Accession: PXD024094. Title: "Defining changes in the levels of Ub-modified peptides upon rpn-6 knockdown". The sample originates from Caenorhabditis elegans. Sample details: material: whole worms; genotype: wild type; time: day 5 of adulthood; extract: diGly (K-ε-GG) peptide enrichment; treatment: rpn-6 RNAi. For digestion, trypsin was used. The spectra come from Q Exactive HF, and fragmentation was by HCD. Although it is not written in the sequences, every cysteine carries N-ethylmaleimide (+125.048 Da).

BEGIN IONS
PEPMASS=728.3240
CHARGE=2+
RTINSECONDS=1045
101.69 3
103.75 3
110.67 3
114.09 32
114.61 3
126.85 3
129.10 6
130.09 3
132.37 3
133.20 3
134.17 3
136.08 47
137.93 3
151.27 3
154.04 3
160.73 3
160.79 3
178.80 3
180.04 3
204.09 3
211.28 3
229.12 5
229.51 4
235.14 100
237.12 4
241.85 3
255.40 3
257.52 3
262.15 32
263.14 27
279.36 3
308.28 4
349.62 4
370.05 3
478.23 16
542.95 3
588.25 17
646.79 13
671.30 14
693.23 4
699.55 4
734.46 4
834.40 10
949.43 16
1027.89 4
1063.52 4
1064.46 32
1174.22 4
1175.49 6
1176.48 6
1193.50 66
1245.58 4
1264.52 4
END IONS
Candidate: unassigned
Observed mass: 1454.633 Da